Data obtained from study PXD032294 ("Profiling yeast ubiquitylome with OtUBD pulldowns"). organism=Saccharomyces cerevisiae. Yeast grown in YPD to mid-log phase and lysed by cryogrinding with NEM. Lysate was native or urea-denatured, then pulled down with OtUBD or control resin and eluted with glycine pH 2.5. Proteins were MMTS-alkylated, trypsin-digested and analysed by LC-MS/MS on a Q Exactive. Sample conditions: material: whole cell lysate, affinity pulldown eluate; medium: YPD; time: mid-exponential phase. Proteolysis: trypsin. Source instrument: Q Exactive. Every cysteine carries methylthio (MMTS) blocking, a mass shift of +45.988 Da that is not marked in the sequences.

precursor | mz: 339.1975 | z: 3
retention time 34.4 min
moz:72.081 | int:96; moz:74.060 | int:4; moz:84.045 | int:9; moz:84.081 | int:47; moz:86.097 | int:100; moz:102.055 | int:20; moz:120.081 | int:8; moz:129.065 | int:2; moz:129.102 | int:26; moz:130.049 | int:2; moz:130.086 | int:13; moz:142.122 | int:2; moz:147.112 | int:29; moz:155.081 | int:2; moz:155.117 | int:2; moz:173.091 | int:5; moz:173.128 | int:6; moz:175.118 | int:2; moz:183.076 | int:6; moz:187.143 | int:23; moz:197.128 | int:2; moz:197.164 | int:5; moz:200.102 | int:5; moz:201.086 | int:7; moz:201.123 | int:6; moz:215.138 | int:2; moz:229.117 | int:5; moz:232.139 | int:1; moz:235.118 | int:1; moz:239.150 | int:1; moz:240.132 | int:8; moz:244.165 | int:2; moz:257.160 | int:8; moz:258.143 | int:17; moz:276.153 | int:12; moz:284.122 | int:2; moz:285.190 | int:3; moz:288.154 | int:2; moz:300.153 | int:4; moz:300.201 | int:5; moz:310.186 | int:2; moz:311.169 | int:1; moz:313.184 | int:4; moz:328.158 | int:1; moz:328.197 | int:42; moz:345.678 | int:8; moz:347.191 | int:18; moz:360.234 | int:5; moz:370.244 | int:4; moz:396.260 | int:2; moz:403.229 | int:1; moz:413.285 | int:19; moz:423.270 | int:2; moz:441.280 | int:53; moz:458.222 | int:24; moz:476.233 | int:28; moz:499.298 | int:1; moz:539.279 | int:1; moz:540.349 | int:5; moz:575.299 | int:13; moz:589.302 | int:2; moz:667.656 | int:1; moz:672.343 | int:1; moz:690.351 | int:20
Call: KGAAIVEAEK
Estimated confidence: near certain
Mods: none
Share of listed intensity explained: 86%
Cleavages seen: 7 of 9
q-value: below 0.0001
Organism: Saccharomyces cerevisiae
Neutral mass: 1014.571 Da
Residues the ladder does not order: K1-A3
Matched peaks: 147.112 y1 | 74.060 y1++ | 276.153 y2 | 347.191 y3 | 476.233 y4 | 575.299 y5 | 288.154 y5++ | 257.160 b3 | 328.197 b4 | 441.280 b5 | 540.349 b6 | 129.102 y1-H2O | 130.086 y1-NH3 | 258.143 y2-H2O | 458.222 y4-H2O | 239.150 b3-H2O | 240.132 b3-NH3 | 120.081 b3-H2O++ | 310.186 b4-H2O | 311.169 b4-NH3 | 423.270 b5-H2O | 300.201 a4 | 413.285 a5 | 129.065 internal-GA | 173.091 internal-EA-CO | 183.076 internal-EA-H2O | 200.102 internal-GAA | 201.086 internal-EA | 201.123 internal-VE-CO | 229.117 internal-VE | 300.153 internal-VEA | 313.184 internal-GAAI | 72.081 immonium V | 84.045 immonium E-H2O | 84.081 immonium K-NH3 | 86.097 immonium L/I | 102.055 immonium E